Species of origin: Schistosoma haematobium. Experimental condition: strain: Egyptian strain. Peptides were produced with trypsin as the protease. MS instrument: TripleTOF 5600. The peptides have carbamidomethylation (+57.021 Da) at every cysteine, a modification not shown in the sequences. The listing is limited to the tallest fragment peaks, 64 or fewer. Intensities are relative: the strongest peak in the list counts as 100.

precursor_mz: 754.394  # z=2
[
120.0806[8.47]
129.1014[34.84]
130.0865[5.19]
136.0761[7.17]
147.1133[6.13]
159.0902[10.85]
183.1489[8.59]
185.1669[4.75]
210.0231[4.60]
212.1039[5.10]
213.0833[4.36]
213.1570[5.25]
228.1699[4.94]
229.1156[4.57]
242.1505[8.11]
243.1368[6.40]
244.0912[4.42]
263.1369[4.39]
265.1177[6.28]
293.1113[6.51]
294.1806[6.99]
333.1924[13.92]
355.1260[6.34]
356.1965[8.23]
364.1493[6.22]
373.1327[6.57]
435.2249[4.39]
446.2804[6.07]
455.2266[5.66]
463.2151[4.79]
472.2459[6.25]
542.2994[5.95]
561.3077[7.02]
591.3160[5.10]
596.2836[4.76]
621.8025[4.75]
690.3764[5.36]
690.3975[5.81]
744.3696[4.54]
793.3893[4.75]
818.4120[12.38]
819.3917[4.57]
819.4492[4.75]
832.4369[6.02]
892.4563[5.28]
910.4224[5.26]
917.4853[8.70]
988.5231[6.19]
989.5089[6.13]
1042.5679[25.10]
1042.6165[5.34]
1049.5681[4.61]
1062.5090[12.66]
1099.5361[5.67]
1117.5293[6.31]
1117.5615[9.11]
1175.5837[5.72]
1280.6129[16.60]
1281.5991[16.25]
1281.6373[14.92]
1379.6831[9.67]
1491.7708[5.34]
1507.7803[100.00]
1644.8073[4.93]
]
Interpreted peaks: {"147.1133": "y1", "333.1924": "y2", "446.2804": "y3", "561.3077": "y4", "818.4120": "y6", "917.4853": "y7", "988.5231": "y8", "1117.5615": "y9", "1280.6129": "y10", "1379.6831": "y11", "228.1699": "b2", "591.3160": "b5", "690.3764": "b6", "1062.5090": "b9", "1175.5837": "b10", "129.1014": "y1-H2O", "130.0865": "y1-NH3", "1099.5361": "y9-H2O", "1507.7803": "precursor", "364.1493": "internal-YEA", "136.0761": "immonium Y", "159.0902": "immonium W"}
Peptide: KVYEAVEQDLWK, probability 0.99
PTMs: none
Molecular formula: C70H106N16O21
Calculated monoisotopic mass: 1506.7718 Da
Matched intensity: 52%
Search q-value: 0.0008
From protein: Component of the polarisome (SPA2_1, A0A922LTH6)
Precursor neutral mass: 1506.773 Da